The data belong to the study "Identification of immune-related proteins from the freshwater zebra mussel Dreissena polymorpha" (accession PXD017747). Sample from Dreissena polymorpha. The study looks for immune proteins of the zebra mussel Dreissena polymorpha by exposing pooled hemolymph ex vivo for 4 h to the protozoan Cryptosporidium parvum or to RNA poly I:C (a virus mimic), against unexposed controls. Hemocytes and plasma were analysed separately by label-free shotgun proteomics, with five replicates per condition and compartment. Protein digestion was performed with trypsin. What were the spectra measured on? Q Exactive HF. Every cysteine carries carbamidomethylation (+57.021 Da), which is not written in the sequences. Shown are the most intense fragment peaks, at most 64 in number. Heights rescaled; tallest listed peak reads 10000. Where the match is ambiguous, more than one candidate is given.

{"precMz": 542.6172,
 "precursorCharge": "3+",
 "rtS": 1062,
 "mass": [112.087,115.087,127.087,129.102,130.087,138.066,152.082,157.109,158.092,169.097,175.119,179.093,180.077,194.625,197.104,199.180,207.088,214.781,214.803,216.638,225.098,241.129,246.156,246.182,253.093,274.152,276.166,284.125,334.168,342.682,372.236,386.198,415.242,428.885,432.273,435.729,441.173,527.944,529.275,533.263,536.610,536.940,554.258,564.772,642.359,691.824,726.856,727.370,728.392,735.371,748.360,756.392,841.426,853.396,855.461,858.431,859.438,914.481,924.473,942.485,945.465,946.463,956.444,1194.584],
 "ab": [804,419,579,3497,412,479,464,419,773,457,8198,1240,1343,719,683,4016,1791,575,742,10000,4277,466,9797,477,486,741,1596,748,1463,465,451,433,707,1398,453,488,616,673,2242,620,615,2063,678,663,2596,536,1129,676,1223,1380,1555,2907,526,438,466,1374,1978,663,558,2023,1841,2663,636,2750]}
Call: LIDREEVSHDTRR (0.99)
Modifications: none; Precursor error: +1.0 ppm; Matched intensity: 47%; Bond coverage: 8 of 12; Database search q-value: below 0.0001; Neutral mass: 1624.830 Da; Stretches of unproven order: L1-D3, T11-R12
Annotation: 112.087 = immonium R-NH3 | 157.109 = y1-H2O | 158.092 = y1-NH3 | 175.119 = y1 | 199.180 = a2 | 216.638 = y3++ | 253.093 = internal-HD | 274.152 = y4++ | 334.168 = y5-NH3++ | 342.682 = y5++ | 386.198 = y6++ | 415.242 = y3-NH3 | 428.885 = y10+++ | 432.273 = y3 | 435.729 = y7++ | 536.610 = parent-H2O+++ | 536.940 = parent-NH3+++ | 564.772 = y9++ | 691.824 = y11-NH3++ | 728.392 = a6 | 748.360 = y12-NH3++ | 756.392 = b6 | 855.461 = b7 | 924.473 = b8-H2O | 942.485 = b8 | 1194.584 = b10
Looks chimeric with: HSTDLPADAR [z=2] - 225.098 = b2 | 246.156 = y2 | 441.173 = b4 | 529.275 = y5 | 554.258 = b5 | 642.359 = y6 | 858.431 = y8 | 945.465 = y9